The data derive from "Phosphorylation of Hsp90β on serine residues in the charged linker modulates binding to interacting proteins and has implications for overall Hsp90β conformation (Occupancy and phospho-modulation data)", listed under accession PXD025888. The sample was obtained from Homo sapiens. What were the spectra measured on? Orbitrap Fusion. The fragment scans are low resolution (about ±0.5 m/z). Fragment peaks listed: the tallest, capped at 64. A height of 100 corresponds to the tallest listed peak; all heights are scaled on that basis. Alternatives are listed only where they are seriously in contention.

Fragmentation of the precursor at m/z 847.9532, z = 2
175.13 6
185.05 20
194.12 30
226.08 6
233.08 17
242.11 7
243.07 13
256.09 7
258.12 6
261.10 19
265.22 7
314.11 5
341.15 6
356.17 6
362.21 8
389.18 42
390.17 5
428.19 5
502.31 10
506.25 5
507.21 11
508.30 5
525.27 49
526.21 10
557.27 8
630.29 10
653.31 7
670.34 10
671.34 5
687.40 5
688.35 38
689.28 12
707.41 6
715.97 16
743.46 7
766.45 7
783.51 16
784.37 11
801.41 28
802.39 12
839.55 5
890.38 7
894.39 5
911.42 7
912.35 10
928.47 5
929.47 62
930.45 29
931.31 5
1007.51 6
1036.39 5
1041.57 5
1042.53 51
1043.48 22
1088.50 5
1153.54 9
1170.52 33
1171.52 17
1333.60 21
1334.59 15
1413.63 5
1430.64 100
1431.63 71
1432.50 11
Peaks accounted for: 185.05 y1 +R(+10.01), 314.11 y2 +E, 428.19 y3 +N, 688.35 y5 +YP, 801.41 y6 +I, 929.47 y7 +Q, 1042.53 y8 +L, 1170.52 y9 +Q, 1333.60 y10 +Y, 1430.64 y11 +P, 715.97 y11²⁺, 265.22 b3 +AGK(+8.01), 362.21 b4 +P, 653.31 b6 +YQ, 766.45 b7 +L, 894.39 b8 +Q, 1007.51 b9 +I, 670.34 y5-H2O, 911.42 y7-H2O, 912.35 y7-NH3, 1413.63 y11-NH3, 507.21 b5-H2O or y4-H2O, 525.27 y4 or b5, 1153.54 y9-NH3 or b10-NH3, 689.28 y5 13C, 802.39 y6 13C, 930.45 y7 13C, 1043.48 y8 13C, 1171.52 y9 13C, 1334.59 y10 13C, 1431.63 y11 13C
Candidates, best first:
1) AGK(+8.01)PYQLQIYPNER(+10.01), 99%
Modifications: a heavy SILAC label on K3 and a heavy SILAC label on R14
Error: +0.7 ppm
Share of listed intensity explained: 69%
Backbone bonds with an ion: 10 of 13
Protein's organism: Homo sapiens
Measured neutral mass: 1693.892 Da
Order taken from the database: A1-K3, Y10-P11